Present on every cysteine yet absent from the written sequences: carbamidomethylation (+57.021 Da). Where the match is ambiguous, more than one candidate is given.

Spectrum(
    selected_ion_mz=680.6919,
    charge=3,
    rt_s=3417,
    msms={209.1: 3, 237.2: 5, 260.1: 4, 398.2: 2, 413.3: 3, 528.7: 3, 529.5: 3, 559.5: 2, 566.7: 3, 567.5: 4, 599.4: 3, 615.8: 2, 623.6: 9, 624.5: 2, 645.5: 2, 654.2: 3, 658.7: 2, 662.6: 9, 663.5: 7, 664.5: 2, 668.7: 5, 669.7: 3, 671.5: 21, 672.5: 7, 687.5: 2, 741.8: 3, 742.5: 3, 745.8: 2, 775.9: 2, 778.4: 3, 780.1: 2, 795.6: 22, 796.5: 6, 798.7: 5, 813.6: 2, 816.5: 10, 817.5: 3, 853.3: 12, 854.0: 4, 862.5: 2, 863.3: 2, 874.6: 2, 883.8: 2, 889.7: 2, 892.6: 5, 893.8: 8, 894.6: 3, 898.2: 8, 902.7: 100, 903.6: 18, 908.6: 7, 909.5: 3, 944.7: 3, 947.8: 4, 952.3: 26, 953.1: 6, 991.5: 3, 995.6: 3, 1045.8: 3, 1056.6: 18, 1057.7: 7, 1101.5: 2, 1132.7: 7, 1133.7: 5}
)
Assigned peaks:
y6 687.5
y7 816.5
y8 944.7
y9 1045.8
y10 1132.7
y11++ 623.6
y15++ 853.3
y16++ 902.7
y17++ 952.3
b2 237.2
b8 908.6
b9 995.6
b15++ 862.5
b16++ 898.2
b7-NH3 778.4
a2 209.1
y14++ or b7 795.6
y7 isotope 817.5
b8 isotope 909.5
y10 isotope 1133.7
Best candidate: HVVDTNEISTKEEIQAVK - high, 99%
Precursor mass error: +0.2 ppm
Intensity explained: 54%
From protein: Hydrolase (NWMN_0584, A0A0H3K7C3)
Residues: 167-184
Protein's organism: Staphylococcus aureus
Order not shown by the fragments: D4-E7, E13-Q15, V17-K18

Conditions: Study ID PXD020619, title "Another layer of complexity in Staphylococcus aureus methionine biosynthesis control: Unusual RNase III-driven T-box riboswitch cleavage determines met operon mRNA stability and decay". This one is from Staphylococcus aureus subsp. aureus str. Newman. Protease: trypsin. Method used for fragmentation: CID. Low-resolution MS/MS; allow 0.5 m/z on fragment masses.